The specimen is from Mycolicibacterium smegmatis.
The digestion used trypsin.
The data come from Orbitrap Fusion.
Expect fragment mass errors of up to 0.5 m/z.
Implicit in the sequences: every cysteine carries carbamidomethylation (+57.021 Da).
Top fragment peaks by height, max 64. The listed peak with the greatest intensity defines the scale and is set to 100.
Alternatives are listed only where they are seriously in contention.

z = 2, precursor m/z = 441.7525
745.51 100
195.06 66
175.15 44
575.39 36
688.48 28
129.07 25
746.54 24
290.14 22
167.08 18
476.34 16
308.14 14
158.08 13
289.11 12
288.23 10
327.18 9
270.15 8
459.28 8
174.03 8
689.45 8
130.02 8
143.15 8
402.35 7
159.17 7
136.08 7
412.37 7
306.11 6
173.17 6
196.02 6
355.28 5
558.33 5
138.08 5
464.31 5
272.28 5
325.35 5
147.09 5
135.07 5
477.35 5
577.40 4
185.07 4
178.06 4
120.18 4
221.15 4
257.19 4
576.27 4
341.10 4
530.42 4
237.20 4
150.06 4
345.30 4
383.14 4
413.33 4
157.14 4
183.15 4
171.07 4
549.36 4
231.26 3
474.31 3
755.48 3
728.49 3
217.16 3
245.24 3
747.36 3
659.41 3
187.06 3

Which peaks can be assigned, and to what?
y1 at 175.15, y2 at 306.11, y4 at 476.34, y5 at 575.39, y6 at 688.48, y7 at 745.51, b2 at 195.06, b3 at 308.14, b5 at 464.31, b6 at 577.40, y1-H2O at 157.14, y1-NH3 at 158.08, y4-NH3 at 459.28, y5-NH3 at 558.33, y7-NH3 at 728.49, b3-H2O at 290.14, a2 at 167.08, a6 at 549.36, y2-H2O or y5++ at 288.23, y2-NH3 or b6++ at 289.11, y4 isotope at 477.35, y5 isotope at 576.27, y6 isotope at 689.45, y7 isotope at 746.54

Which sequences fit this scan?
HGIVGLMR
Confidence: confident

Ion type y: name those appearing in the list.
y1, y2, y4, y5, y6 and y7.

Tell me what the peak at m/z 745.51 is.
The ion observed at m/z 745.51 is y7. It represents the last 7 residues (GIVGLMR), charge 1+.

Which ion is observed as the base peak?
At m/z 745.51: y7, corresponding to the last 7 residues (GIVGLMR), charge 1+.